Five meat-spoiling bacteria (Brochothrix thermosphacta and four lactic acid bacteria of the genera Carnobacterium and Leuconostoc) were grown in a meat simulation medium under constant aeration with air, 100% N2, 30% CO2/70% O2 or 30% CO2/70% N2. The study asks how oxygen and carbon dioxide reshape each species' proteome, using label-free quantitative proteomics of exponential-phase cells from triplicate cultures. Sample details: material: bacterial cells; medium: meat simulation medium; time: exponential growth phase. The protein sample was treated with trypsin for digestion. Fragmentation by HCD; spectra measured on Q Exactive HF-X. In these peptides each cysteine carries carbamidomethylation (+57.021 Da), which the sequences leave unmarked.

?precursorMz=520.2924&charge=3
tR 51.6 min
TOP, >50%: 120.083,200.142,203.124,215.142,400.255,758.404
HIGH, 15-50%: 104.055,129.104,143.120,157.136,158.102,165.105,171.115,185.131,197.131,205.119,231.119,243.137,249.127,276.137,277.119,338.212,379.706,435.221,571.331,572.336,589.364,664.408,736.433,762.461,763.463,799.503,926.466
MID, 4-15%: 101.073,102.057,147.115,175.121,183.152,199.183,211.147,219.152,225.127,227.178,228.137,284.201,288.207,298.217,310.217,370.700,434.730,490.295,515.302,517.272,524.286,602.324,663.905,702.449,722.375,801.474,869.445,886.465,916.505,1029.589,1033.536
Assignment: ELIAVFQPHTFTR
Conf.: confident
Theoretical neutral mass: 1557.8304 Da
Precursor mass error: +16.0 ppm
Share of listed intensity explained: 37%
Cleavages seen: 7 of 12
Neutral mass: 1557.855 Da
Assignments:
101.073 imm(Q)
102.057 a1
120.083 imm(F)
175.121 y1
215.142 a2
225.127 b2-H2O
243.137 b2
284.201 IAV internal
298.217 LIA internal
338.212 b3-H2O
370.700 y6-H2O++
379.706 y6++
434.730 y7-H2O++
435.221 y7-NH3++
517.272 y8++
524.286 y4
602.324 y10++
758.404 y6
869.445 y7-NH3
886.465 y7
1033.536 y8